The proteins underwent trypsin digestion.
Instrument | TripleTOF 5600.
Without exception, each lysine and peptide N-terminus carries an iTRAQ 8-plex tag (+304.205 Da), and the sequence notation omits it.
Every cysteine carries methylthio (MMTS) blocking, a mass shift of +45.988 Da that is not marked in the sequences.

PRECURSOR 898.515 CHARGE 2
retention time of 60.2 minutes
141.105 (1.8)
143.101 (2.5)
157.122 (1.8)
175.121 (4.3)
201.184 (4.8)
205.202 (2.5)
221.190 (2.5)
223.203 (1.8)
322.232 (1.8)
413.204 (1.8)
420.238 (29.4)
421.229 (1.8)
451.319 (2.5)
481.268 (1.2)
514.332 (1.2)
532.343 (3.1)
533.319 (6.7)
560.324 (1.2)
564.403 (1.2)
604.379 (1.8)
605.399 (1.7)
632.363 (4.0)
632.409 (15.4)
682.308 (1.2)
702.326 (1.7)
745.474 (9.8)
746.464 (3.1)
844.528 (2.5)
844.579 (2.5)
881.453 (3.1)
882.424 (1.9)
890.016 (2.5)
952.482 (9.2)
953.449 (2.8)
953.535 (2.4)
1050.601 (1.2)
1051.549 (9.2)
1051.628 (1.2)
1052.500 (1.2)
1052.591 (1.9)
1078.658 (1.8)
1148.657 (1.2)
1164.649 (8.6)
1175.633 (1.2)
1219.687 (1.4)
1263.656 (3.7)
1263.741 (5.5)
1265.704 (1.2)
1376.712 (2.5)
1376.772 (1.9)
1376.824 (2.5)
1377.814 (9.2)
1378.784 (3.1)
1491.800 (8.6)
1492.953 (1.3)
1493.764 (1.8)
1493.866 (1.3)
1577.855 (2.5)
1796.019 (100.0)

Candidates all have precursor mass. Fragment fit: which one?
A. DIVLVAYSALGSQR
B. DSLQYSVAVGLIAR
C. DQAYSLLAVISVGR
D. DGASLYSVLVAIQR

DIVLVAYSALGSQR, labeled A.

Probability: 0.99
Fragment assignments: 175.121 is y1, 420.238 is b1, 533.319 is b2, 560.324 is y5, 632.363 is y12²⁺, 745.474 is b4, 844.528 is b5, 881.453 is y8, 890.016 is precursor-NH3²⁺, 952.482 is y9, 1051.549 is y10, 1078.658 is b7, 1164.649 is y11, 1376.772 is y13, 1493.866 is b12, 1796.019 is precursor